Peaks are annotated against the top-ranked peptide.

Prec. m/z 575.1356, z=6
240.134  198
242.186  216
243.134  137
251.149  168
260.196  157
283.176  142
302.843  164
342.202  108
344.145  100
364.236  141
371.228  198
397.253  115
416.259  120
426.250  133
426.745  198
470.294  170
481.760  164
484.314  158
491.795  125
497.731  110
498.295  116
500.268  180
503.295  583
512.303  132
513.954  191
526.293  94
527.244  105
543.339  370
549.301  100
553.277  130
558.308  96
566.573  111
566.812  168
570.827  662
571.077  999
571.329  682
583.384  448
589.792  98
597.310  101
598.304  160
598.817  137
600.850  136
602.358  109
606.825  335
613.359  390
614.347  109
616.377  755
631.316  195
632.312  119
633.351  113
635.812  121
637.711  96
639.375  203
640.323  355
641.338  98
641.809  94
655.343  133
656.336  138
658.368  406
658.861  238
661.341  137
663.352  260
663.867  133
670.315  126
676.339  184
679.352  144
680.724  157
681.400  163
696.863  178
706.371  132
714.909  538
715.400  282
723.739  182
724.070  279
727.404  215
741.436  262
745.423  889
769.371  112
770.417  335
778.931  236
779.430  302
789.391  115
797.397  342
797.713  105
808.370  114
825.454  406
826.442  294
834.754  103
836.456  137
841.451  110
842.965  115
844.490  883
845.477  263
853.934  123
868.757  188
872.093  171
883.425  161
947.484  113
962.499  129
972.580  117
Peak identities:
260.196 → y2 +IK
397.253 → y3 +H
526.293 → y4 +E
639.375 → y5 +L
825.454 → y6 +W
481.760 → y7++ +H
640.323 → y10++ +EST
696.863 → y11++ +L
797.397 → y13++ +SN
853.934 → y14++ +L
834.754 → y20+++
242.186 → b2 +LK
371.228 → b3 +E
484.314 → b4 +I
583.384 → b5 +V
658.368 → b11++
631.316 → y10-H2O++
Call: LKEIVYPTIEETHWLSNLESTHWLEHIK
Confidence: high
Modified residues: none | Formula: C160H241N39O46 | Precursor mass error: -0.5 ppm | Matched intensity: 17% | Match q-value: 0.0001 | Order taken from the database: L1-K2, Y6-T8, I9-E11, T12-W14, S16-N17, E19-T21, I27-K28

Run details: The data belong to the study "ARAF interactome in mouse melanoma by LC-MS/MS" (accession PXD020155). The sample analysed here came from Mus musculus. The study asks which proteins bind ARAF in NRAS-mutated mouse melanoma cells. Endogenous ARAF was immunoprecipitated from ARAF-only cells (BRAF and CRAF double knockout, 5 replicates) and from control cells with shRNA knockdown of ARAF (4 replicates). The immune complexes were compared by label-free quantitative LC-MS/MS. Experimental condition: strain: NRAS-mutated mouse melanoma cells; material: cultured melanoma cells; medium: HAM F-12 with 10% fetal bovine serum; extract: anti-ARAF immunoprecipitation, on-bead tryptic digest. Peptides were generated by digestion with trypsin. Mass spectrometer Q Exactive HF-X, fragmentation HCD.